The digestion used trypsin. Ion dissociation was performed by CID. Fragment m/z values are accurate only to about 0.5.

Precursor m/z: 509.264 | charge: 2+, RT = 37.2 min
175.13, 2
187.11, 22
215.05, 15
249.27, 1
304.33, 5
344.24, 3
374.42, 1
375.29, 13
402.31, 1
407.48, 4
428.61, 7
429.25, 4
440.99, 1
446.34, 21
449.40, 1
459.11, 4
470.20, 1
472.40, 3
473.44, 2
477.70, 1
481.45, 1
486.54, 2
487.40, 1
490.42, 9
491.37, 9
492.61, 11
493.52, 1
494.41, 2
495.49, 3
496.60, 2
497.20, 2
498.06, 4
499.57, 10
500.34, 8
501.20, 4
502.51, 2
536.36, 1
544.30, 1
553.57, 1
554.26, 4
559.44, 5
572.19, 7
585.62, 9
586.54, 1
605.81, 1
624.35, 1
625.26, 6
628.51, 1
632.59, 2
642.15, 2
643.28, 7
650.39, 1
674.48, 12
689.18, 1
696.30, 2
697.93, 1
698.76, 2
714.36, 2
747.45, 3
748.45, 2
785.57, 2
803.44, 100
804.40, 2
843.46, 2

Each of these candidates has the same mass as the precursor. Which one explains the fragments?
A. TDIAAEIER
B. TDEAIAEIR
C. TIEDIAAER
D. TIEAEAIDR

Chosen: C (TIEDIAAER). Matched b and y ions by option: 7 for A, 3 for B, 15 for C and 9 for D.

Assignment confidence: confident, 99%
Assigned peaks: 187.11 -> a2, 215.05 -> b2, 304.33 -> y2, 344.24 -> b3, 375.29 -> y3, 429.25 -> y4-17, 446.34 -> y4, 554.26 -> b5-18, 559.44 -> y5, 572.19 -> b5, 625.26 -> b6-18, 643.28 -> b6, 674.48 -> y6, 696.30 -> b7-18, 714.36 -> b7, 785.57 -> y7-18, 803.44 -> y7, 804.40 -> y7 M+1, 843.46 -> b8